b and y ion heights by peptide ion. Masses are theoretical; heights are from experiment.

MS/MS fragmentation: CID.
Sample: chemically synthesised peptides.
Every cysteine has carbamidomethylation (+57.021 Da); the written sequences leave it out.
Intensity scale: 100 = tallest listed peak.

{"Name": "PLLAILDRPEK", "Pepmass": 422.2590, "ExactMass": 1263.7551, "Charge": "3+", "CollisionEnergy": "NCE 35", "mz": [147.1128, 187.1077, 211.1441, 265.1583, 276.1554, 322.6718, 324.2282, 373.2082, 379.2138, 395.2653, 435.7558, 446.7844, 471.2744, 495.3108, 508.3493, 527.8164, 529.3093, 559.8320, 584.3585, 621.4334, 644.3362, 736.4603, 757.4203, 870.5043, 892.5615, 941.5414, 1054.6255], "intensity": [3, 1, 17, 9, 1, 1, 5, 2, 5, 6, 11, 1, 16, 1, 7, 100, 9, 5, 26, 1, 7, 2, 7, 2, 1, 1, 1], "annotation": ["y1", "y3(2+)", "b2", "y4(2+)", "y2", "y5(2+)", "b3", "y3", "y6(2+)", "b4", "y7(2+)", "b8(2+)", "y8(2+)", "b9(2+)", "b5", "y9(2+)", "y4", "b10(2+)", "y10(2+)", "b6", "y5", "b7", "y6", "y7", "b8", "y8", "y9"]}

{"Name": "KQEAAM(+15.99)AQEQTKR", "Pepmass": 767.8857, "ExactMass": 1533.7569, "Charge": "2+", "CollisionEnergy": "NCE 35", "mz": [303.2139, 386.2034, 457.2405, 528.2776, 532.3202, 575.2877, 639.8090, 661.3628, 680.8299, 703.8383, 789.4213, 860.4584, 874.4088, 1003.4513, 1007.4938, 1078.5310, 1131.5099, 1149.5681, 1278.6107, 1360.6526], "intensity": [4, 4, 4, 19, 41, 6, 8, 24, 15, 100, 26, 68, 15, 26, 26, 13, 4, 48, 29, 30], "annotation": ["y2", "b3", "b4", "b5", "y4", "y10(2+)", "y11(2+)", "y5", "b12(2+)", "y12(2+)", "y6", "y7", "b8", "b9", "y8", "y9", "b10", "y10", "y11", "b12"]}

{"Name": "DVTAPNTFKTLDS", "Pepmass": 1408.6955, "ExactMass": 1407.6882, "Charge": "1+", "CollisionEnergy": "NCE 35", "mz": [435.2086, 484.2402, 563.3035, 598.2831, 699.3308, 710.3719, 811.4196, 846.3992, 925.4625, 974.4942, 1022.5153, 1075.5419, 1093.5524, 1188.6259, 1194.6001, 1293.6685, 1303.6528], "intensity": [1, 1, 5, 1, 2, 5, 6, 6, 1, 4, 41, 24, 10, 33, 9, 18, 100], "annotation": ["y4", "b5", "y5", "b6", "b7", "y6", "y7", "b8", "y8", "b9", "y9", "b10", "y10", "b11", "y11", "y12", "b12"]}

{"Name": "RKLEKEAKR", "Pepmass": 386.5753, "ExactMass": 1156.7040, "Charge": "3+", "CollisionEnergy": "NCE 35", "mz": [143.1053, 152.1106, 175.1190, 187.6292, 252.1505, 264.1686, 285.2033, 303.2139, 316.1979, 328.2161, 374.2510, 392.7374, 398.2874, 428.2560, 437.2613, 492.3035, 501.3087, 503.2936, 527.3300, 631.3886, 655.4250, 760.4312, 784.4676, 855.5047, 873.5153], "intensity": [4, 1, 63, 6, 3, 6, 11, 9, 32, 60, 100, 7, 7, 13, 6, 42, 31, 60, 43, 6, 8, 1, 2, 2, 1], "annotation": ["b2(2+)", "y2(2+)", "y1", "y3(2+)", "y4(2+)", "b4(2+)", "b2", "y2", "y5(2+)", "b5(2+)", "y3", "b6(2+)", "b3", "b7(2+)", "y7(2+)", "b8(2+)", "y8(2+)", "y4", "b4", "y5", "b5", "y6", "b6", "b7", "y7"]}

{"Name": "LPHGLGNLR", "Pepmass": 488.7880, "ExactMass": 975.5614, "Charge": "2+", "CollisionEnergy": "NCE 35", "mz": [175.1190, 203.1159, 211.1441, 230.1373, 288.1686, 288.2030, 315.1901, 345.1901, 348.2030, 383.7196, 401.7321, 402.2459, 405.2245, 432.2459, 459.2674, 518.3085, 572.3515, 575.3300, 629.3729, 689.3729, 766.4318, 802.4570, 863.4846], "intensity": [1, 1, 1, 1, 1, 1, 1, 1, 1, 100, 1, 1, 1, 3, 2, 1, 1, 1, 4, 1, 1, 1, 1], "annotation": ["y1", "b4(2+)", "b2", "y4(2+)", "b6(2+)", "y2", "y6(2+)", "b7(2+)", "b3", "y7(2+)", "b8(2+)", "y3", "b4", "y8(2+)", "y4", "b5", "y5", "b6", "y6", "b7", "y7", "b8", "y8"]}

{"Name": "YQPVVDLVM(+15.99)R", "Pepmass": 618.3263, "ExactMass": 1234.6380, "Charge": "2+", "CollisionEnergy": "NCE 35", "mz": [175.1190, 292.1292, 322.1544, 325.1705, 389.1819, 421.2228, 424.2390, 472.7653, 488.2504, 534.3068, 536.7946, 587.3188, 649.3338, 702.3457, 748.4022, 815.4298, 847.4706, 914.4982, 944.5234, 1061.5336, 1072.5819], "intensity": [1, 34, 1, 1, 1, 1, 1, 37, 2, 2, 1, 4, 6, 1, 7, 1, 1, 1, 100, 1, 1], "annotation": ["y1", "b2", "y2", "y5(2+)", "b3", "y3", "y7(2+)", "y8(2+)", "b4", "y4", "y9(2+)", "b5", "y5", "b6", "y6", "b7", "y7", "b8", "y8", "b9", "y9"]}

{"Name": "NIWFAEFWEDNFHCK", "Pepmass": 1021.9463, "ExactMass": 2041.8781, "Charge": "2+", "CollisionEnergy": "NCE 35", "mz": [307.1435, 414.2136, 444.2024, 475.1953, 561.2820, 568.2349, 591.2708, 632.3191, 705.3137, 706.2904, 741.8090, 761.3617, 815.3432, 820.3406, 908.3828, 908.4301, 949.3832, 964.9249, 1094.5094, 1135.4625, 1223.5520, 1282.5310, 1338.5790, 1411.5736, 1452.6219, 1482.6107, 1599.6903, 1629.6791, 1736.7493, 1815.7584, 1896.7799], "intensity": [5, 11, 6, 1, 11, 1, 6, 7, 28, 10, 6, 10, 14, 25, 100, 100, 33, 7, 10, 54, 4, 32, 6, 28, 2, 26, 7, 17, 10, 4, 2], "annotation": ["y2", "b3", "y3", "y7(2+)", "b4", "y8(2+)", "y4", "b5", "y5", "y10(2+)", "y11(2+)", "b6", "y12(2+)", "y6", "y13(2+)", "b7", "y7", "y14(2+)", "b8", "y8", "b9", "y9", "b10", "y10", "b11", "y11", "b12", "y12", "b13", "y13", "b14"]}